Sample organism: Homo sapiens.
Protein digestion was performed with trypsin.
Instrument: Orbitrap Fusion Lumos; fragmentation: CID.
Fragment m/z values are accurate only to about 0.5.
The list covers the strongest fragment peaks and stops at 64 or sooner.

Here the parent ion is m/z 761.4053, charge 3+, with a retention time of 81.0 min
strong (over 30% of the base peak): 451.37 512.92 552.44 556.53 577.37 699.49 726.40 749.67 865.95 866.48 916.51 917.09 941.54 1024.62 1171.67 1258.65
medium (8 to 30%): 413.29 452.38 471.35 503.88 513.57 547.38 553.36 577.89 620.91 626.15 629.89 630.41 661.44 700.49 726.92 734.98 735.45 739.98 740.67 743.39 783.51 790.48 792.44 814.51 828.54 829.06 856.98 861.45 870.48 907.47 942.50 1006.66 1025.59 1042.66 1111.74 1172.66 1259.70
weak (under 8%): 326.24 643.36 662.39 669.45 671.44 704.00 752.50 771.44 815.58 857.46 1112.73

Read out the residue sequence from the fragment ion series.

Charge 3+ and m/z 761.4053 put the neutral mass of the precursor at 2281.194 Da.

y ions read from the C-terminal end; the starting point is water plus a proton (19.018):
y1 451.37: +432.35 = K(+304.21)
y2 552.44: +101.07 = T
y3 699.49: +147.05 = F
y4 814.51: +115.02 = D
y6 1024.62: +210.11 = possibly L/I + P (order not shown)
y7 1111.74: +87.12 = S
Beyond the last y ion, up to the whole peptide (MH+): 1170.46 = a gap, left open

In the b series, reading runs from the N-terminus and begins at a proton (1.007):
b? 771.44: +770.43 = a gap, left open
b? 870.48: +99.04 = V
b? 941.54: +71.06 = A
b? 1042.66: +101.12 = T
b? 1171.67: +129.01 = E
b? 1258.65: +86.98 = S

Sequence with mass gaps: (770.43 Da)VATES(210.11 Da)DFTK(+304.21).

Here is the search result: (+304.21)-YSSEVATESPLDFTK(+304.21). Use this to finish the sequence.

Gap 770.43 -> (+304.21)-YSSE (770.377)
Gap 210.11 -> PL (210.137)
Its calculated mass is 2281.197 Da, and the precursor gives 2281.194.

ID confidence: 99%
Matched peaks: y2 = 552.44; y1 = 451.37; b8 = 1171.67; b14²⁺ = 916.51; b7-H2O²⁺ or y6²⁺ = 512.92; b13²⁺ = 865.95; b9 = 1258.65; b8-H2O²⁺ = 577.37; y6 = 1024.62; b6 = 941.54; y3 = 699.49; y7²⁺ = 556.53; b9²⁺ = 629.89; b8 isotope = 1172.66; y4 = 814.51; b9 isotope = 1259.70; y7 = 1111.74; y2 isotope = 553.36; b11²⁺ = 734.98; y8²⁺ or b9-H2O²⁺ = 620.91; b5 = 870.48; y6 isotope = 1025.59; b7 = 1042.66; b6 isotope = 942.50; y6-H2O = 1006.66; b12-H2O²⁺ = 783.51; y1 isotope = 452.38; b12²⁺ = 792.44; y3 isotope = 700.49; y7-H2O²⁺ = 547.38; b13-H2O²⁺ = 856.98; y7 isotope = 1112.73; b4 = 771.44; b10-H2O²⁺ = 669.45; y4 isotope = 815.58; y9²⁺ = 671.44